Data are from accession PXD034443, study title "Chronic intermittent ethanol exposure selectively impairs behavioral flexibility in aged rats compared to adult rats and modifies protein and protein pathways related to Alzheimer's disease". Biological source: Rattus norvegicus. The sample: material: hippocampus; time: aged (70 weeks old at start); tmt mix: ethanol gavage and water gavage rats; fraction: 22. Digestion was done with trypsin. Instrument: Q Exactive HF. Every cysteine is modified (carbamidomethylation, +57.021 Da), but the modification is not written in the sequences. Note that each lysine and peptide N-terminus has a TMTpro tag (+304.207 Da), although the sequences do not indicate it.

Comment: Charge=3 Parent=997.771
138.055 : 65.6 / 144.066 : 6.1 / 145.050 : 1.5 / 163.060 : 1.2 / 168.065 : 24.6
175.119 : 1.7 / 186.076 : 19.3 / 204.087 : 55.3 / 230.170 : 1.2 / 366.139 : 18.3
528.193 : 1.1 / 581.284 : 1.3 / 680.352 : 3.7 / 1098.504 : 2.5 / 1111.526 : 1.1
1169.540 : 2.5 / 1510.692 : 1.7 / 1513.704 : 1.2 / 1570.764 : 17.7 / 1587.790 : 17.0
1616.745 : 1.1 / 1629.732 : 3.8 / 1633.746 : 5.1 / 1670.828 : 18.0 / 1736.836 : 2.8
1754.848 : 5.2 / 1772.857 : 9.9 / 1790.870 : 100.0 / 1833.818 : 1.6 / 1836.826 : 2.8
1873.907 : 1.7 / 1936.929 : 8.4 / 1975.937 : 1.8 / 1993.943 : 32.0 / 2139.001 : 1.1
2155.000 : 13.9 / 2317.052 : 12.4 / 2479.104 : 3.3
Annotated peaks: 1790.870 = Y1; 138.055 = HexNAc fragment oxonium; 204.087 = HexNAc oxonium; 1993.943 = Y2; 168.065 = HexNAc-2H2O oxonium; 186.076 = HexNAc-H2O oxonium; 366.139 = HexHexNAc oxonium; 1587.790 = Y0; 1936.929 = Y1+Fuc; 144.066 = HexNAc fragment oxonium; 680.352 = y5; 1169.540 = y10; 1098.504 = y9; 175.119 = y1; 581.284 = y4; 528.193 = Hex2HexNAc oxonium
Leading candidate: N(+1403.51)ATGMEVGWYR [probable]
Mods: an N-glycan of composition HexNAc3Hex4Fuc1 on N1 | Theoretical neutral mass: 2990.2909 Da | Cleavages seen: 5 of 10 | Protein's organism: Rattus norvegicus | Order not fixed by the main ion series: T3-E6, G8-Y10